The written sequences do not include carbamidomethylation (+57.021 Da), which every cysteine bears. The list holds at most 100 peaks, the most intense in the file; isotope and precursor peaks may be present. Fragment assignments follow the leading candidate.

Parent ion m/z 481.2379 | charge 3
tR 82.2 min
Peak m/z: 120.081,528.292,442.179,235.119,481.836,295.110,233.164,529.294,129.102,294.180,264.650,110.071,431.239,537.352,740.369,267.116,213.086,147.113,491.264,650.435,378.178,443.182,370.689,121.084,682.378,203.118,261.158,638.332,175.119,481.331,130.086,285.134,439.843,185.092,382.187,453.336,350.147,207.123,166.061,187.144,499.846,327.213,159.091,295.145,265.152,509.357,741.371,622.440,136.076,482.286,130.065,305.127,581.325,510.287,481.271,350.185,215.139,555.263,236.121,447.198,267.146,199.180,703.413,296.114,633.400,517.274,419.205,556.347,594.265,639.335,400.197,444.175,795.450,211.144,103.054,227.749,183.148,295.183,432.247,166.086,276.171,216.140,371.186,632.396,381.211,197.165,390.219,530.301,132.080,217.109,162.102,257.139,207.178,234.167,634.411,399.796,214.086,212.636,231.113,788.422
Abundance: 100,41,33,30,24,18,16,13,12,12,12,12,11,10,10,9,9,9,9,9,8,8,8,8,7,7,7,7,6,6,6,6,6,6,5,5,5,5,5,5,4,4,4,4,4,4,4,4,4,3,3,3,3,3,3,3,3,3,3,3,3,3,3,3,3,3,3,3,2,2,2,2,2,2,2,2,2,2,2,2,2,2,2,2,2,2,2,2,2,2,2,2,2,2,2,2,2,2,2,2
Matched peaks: 120.081 = immonium F, 528.292 = y4, 442.179 = b3, 235.119 = int PH, 295.110 = b2, 233.164 = int FL-CO, 529.294 = y4 13C, 129.102 = y1-H2O, 294.180 = y2, 264.650 = y4++, 110.071 = immonium H, 431.239 = y3, 740.369 = y6, 267.116 = a2, 213.086 = int PD, 147.113 = y1, 491.264 = b4-CH4SO, 378.178 = b3-CH4SO, 443.182 = b3 13C, 370.689 = y6++, 121.084 = immonium F 13C, 261.158 = int FL, 638.332 = b5-CH4SO, 130.086 = y1-NH3, 285.134 = int HF, 185.092 = int PD-CO, 382.187 = int PHF, 350.147 = int DPH, 207.123 = int PH-CO, 295.145 = int FF, 265.152 = y4++ 13C, 741.371 = y6 13C, 555.263 = b4, 236.121 = int PH 13C, 447.198 = int PDPH, 296.114 = b2 13C, 594.265 = int PDPHF, 639.335 = b5-CH4SO 13C, 295.183 = y2 13C, 276.171 = y2-H2O, 530.301 = y4 13C2, 257.139 = int HF-CO, 234.167 = int FL-CO 13C, 231.113 = b2-CH4SO
Candidates, best first:
* M(+15.99)FFLFPDPHFK, 99%
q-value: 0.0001; From protein: tRNA (guanine-N(7)-)-methyltransferase (METTL1, Q9UBP6); Protein positions: 157-167; Residues the ladder does not order: M1-F2, P6-D7

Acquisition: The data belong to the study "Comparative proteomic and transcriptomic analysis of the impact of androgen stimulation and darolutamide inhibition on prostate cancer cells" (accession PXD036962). The sample was sourced from Homo sapiens. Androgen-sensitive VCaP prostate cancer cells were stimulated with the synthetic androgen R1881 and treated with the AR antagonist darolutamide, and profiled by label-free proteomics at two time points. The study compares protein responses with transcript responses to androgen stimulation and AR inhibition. VCaP cells lysed in 5% SDS, trypsin digestion (S-trap), high-pH reverse phase fractionation into 6 fractions, 2 h nanoLC-MS/MS on Q Exactive Plus, label-free quantification with MaxQuant. Sample details: strain: VCaP; material: prostate cancer cell line. The protease used was trypsin. Instrument and fragmentation method: Q Exactive Plus, HCD.